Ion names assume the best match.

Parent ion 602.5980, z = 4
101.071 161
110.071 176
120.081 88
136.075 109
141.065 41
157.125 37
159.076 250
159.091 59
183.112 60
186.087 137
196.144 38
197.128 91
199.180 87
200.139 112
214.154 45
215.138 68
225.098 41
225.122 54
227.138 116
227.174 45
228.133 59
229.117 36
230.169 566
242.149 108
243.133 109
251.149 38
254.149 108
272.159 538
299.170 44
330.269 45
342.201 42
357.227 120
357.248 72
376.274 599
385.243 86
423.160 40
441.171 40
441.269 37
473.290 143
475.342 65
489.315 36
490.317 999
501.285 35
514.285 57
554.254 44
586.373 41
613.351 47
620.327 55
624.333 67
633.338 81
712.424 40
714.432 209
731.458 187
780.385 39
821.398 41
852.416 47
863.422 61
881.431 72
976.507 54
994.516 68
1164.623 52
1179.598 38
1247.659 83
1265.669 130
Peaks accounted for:
- y1 +K[+229.1629], 376.274
- y2 +N, 490.317
- y4 +QL, 731.458
- b2 +TG, 159.076
- b3 +L, 272.159
- b4 +I, 385.243
- b5 +E, 514.285
- b6 +V, 613.351
- b7 +V, 712.424
- b11, 1164.623
- b12 +T, 1265.669
- b12^2, 633.338
- y2-17, 473.290
- y3-17, 586.373
- y4-17, 714.432
- b2-18, 141.065
- b3-18, 254.149
- b12-18, 1247.659
- b12-18^2, 624.333
- a4, 357.248
- int. AN, 186.087
- int. TI-18, 197.128
- int. LI-28, 199.180
- int. NI-28, 200.139
- int. IQ-28, 214.154
- int. TI, 215.138
- int. HS, 225.098
- int. IE-18, 225.122
- int. LI, 227.174
- int. NI, 228.133
- int. EV, 229.117
- int. IQ, 242.149
- int. IE, 243.133
- int. LH, 251.149
- int. IAN, 299.170
- int. IEV, 342.201
- int. HSDT, 441.171
- int. IEVV, 441.269
- Imm-Q, 101.071
- Imm-H, 110.071
- tag ion, 230.169
ID: TGLIEVVLHSDTIANIQLNK[+229.1629] (confidence 0.99)
Modifications: a TMT 6/10/11-plex tag on K20 | Theoretical neutral mass: 2406.3685 Da | Error: -2.3 ppm | Intensity explained: 81% | Residues whose order the peaks leave open: T1-G2, L8-D11, I13-I16, Q17-L18

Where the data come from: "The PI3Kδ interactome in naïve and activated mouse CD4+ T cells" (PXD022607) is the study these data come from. The sample was sourced from Mus musculus. Sample details: material: CD4+ T cell blasts; extract: streptavidin affinity purification; mixed: p110δ-AviTag vs control pull-down, unstimulated vs TCR-stimulated. Protein digestion was performed with trypsin. Run on Q Exactive Plus, fragmented with HCD.